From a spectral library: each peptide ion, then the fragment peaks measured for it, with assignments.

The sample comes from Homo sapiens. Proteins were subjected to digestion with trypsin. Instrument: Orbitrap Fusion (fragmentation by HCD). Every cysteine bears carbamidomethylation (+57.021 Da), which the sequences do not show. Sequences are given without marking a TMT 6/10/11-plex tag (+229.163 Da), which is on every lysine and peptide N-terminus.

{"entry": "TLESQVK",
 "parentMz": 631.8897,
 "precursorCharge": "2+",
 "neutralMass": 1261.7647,
 "mz": [122.849,122.855,123.184,157.970,157.978,173.150,173.460,175.119,175.156,176.159,186.153,188.160,230.170,248.181,287.191,303.223,331.218,331.239,376.276,400.274,416.308,444.302,475.344,483.314,545.350,546.291,553.327,555.333,573.345,603.405,605.295,608.890,609.386,609.877,610.002,610.333,610.672,622.384,622.885,660.378,677.406,690.435,718.432,760.441,770.426,778.385,788.435,801.468,819.478,859.510,887.504,905.517,932.562,954.535,1015.603,1033.611,1061.626,1073.623,1087.630,1088.633,1090.635,1104.648,1105.648,1108.656],
 "ab": [3,2,2,2,2,5,15,3,3,5,2,3,51,3,5,9,32,2,40,2,6,20,15,2,6,6,2,2,33,10,2,2,3,10,2,3,3,2,30,11,3,38,7,6,2,2,27,2,30,4,30,10,33,2,2,25,3,2,6,9,10,48,100,77],
 "annotation": ["","","","","","","","","","","","","cleaved tag","","","a1","b1","","y1","","a2","b2","y2","","a3","","","b3-H2O","b3","y3","","","","","","","","","prec-H2O(2+)","b4","","y4","","a5","b5-H2O","","b5","y5-H2O","y5","a6","b6","","y6","","","","","","","","","","",""]}
Posterior probability: 0.99

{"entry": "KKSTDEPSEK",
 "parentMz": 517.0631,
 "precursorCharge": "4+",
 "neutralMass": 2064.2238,
 "mz": [110.071,149.528,149.534,149.541,149.547,149.555,149.561,149.567,173.456,175.119,230.170,239.089,248.181,301.141,312.177,345.205,376.275,416.268,416.602,450.286,459.617,480.629,480.964,485.786,491.305,491.555,491.968,497.291,505.319,507.769,507.938,511.966,512.561,512.812,514.976,520.978,545.336,545.834,563.992,588.287,592.350,597.356,606.674,607.344,624.400,630.702,631.362,636.372,636.706,642.379,642.882,643.382,644.290,650.833,661.376,674.925,688.415,688.922,689.407,722.355,800.435,818.447,875.494,875.993],
 "ab": [22,7,9,9,31,13,14,8,18,21,31,7,64,10,11,16,26,11,100,10,39,13,63,12,8,8,17,11,20,13,7,27,44,32,6,13,6,9,6,6,30,14,8,11,22,6,14,36,60,6,7,7,6,6,32,8,6,30,40,13,9,22,7,9],
 "annotation": ["","","","","","","","","","","cleaved tag","","","","","y4(2+)","y1","","b5(3+)","","b6(3+)","","","","","","b7(3+)","","y2","","","","prec-H2O(4+)","prec-NH3(4+)","","b8(3+)","","","b9(3+)","","y3","","","","b5(2+)","","","","","","","","","","KSTD internal","","","b6(2+)","y4","","y5-H2O","y5","",""]}
Posterior probability: 0.90

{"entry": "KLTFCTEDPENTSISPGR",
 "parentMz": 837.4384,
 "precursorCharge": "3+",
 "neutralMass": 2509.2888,
 "mz": [110.071,173.455,173.464,175.119,230.170,248.181,294.218,312.166,329.193,350.760,376.275,387.286,401.284,416.225,460.821,474.818,505.318,529.267,529.310,540.836,554.833,559.801,587.429,591.362,605.358,616.342,618.407,641.335,655.881,669.879,670.381,691.398,705.436,717.389,726.888,727.392,801.558,815.772,816.109,816.455,821.636,823.092,823.426,831.434,840.440,897.464,948.633,960.476,981.537,982.515,982.999,1039.529,1040.502,1057.528,1172.554,1176.586,1177.088,1296.654,1298.655,1301.589,1338.748,1402.640,1453.776,1562.677],
 "ab": [7,12,4,6,18,7,5,7,11,5,10,4,10,11,5,8,10,5,6,9,16,8,6,6,10,9,5,4,6,13,14,4,5,9,6,100,5,5,11,5,4,6,10,34,8,5,5,9,6,5,4,4,5,91,12,4,14,6,6,6,4,7,15,4],
 "annotation": ["","","","y1","cleaved tag","","b1(2+)","y3-NH3","y3","b2(2+)","","","b3(2+)","y4","","b4(2+)","","y10(2+)","y5","","b5(2+)","","b1","","b6(2+)","y6","","","","b7(2+)","b7(2+) 13C","","","y7","","b8(2+)","b3","","","","","","","y8","b10(2+)","b11(2+)","b4","y9","","","","","y10-NH3","y10","y11","","","","","y12","b7","y13","b8","y14"]}
Posterior probability: 0.99

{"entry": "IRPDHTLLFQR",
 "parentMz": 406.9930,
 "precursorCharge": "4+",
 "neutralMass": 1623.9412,
 "mz": [110.071,112.087,116.071,120.081,158.092,165.102,173.462,175.119,187.144,230.170,233.165,256.149,268.140,269.124,274.173,276.134,283.503,286.151,301.850,303.177,307.181,307.854,311.182,317.185,320.228,339.545,355.720,356.221,376.275,402.240,410.753,414.292,415.209,415.745,416.240,416.754,424.751,433.219,439.264,444.254,444.747,450.246,452.763,453.260,461.277,466.269,475.275,495.806,508.814,509.805,517.819,522.810,527.375,531.816,546.304,563.330,640.461,656.444,657.445,658.447,659.456,676.416,694.409,711.436],
 "ab": [11,3,3,26,5,4,7,32,7,6,4,8,5,5,15,7,10,15,6,21,10,8,8,4,9,14,3,100,6,3,7,7,4,6,5,4,43,7,5,3,4,68,5,44,13,29,22,5,6,6,10,5,12,11,3,58,4,4,5,5,5,7,7,8],
 "annotation": ["immonium H","immonium R-NH3","","immonium F","y1-NH3","","","y1","","cleaved tag","","","","","","FQ internal","b5(3+)","y2-NH3","","y2","","","","b6(3+)","","","","b4(2+)","","","","","","b5-H2O(2+)","b5-NH3(2+)","","b5(2+)","y3-NH3","","","","y3","","","","b6-H2O(2+)","b6(2+)","","","","","b7-H2O(2+)","","b7(2+)","y4-NH3","y4","","","","","","y5","b4-NH3","b4"]}
Posterior probability: 0.99

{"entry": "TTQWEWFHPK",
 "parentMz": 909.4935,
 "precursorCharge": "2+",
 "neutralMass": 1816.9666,
 "mz": [101.054,101.110,110.071,159.092,173.150,173.454,173.463,230.170,248.181,303.223,319.209,329.238,331.218,376.276,432.266,472.326,473.328,515.319,532.329,560.324,562.340,592.376,610.388,627.332,661.408,676.867,718.409,733.908,739.062,746.404,757.458,797.941,818.456,831.431,832.432,847.451,875.447,887.481,887.981,900.487,943.537,977.001,1022.601,1033.533,1059.561,1061.526,1072.576,1079.541,1099.576,1108.087,1180.599,1190.547,1201.130,1208.596,1258.658,1301.652,1317.661,1345.652,1487.759,1588.809,1645.852,1659.842,1660.849,1661.848],
 "ab": [2,2,4,2,3,4,4,25,5,3,2,3,7,13,7,2,100,2,4,14,2,3,12,2,2,3,5,2,2,8,6,2,3,2,3,4,26,2,3,6,8,2,2,7,2,24,6,2,2,7,6,2,3,25,5,2,9,19,3,2,2,4,8,11],
 "annotation": ["","","immonium H","immonium W","","","","cleaved tag","","a1","","","b1","y1","b2","","y2","","a3","b3","","y3-H2O","y3","","","","a4","","","b4","y4","","","","","a5","b5","","","prec-H2O(2+)","y5","","","a6","","b6","y6","","","","a7","","","b7","y7","","a8","b8","y9","","","","",""]}
Posterior probability: 0.99

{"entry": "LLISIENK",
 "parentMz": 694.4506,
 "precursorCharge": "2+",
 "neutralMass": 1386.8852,
 "mz": [110.071,120.081,136.076,173.150,173.454,173.464,175.119,181.097,211.144,230.170,248.181,315.259,343.254,376.275,428.344,447.314,456.338,473.328,475.346,490.319,560.360,569.422,570.812,571.366,573.349,584.372,616.382,619.362,656.384,656.455,662.902,674.057,674.396,685.447,685.941,690.384,713.441,732.445,741.548,746.073,746.411,747.436,751.526,756.429,769.536,787.476,819.478,898.583,900.566,932.562,971.497,1012.624,1030.636,1045.647,1158.726,1212.744,1213.737,1215.751,1229.620,1229.766,1230.771,1231.771,1232.637,1233.782],
 "ab": [12,17,11,7,22,11,8,5,6,100,18,24,58,44,6,10,62,9,5,32,7,42,7,5,5,8,5,24,6,26,9,5,12,18,19,5,6,18,6,6,10,6,9,8,11,18,83,26,17,51,5,7,6,56,20,5,7,7,7,24,47,52,5,50],
 "annotation": ["","","","","","","","","","cleaved tag","","a1","b1","y1","a2","","b2","","","y2","","b3","","","","","","y3","","b4","","","","prec-H2O(2+)","prec-NH3(2+)","","","y4","a5","","","","b5-H2O","","b5","","y5","b6","","y6","","b7","","y7","","","","","","","","","",""]}
Posterior probability: 0.99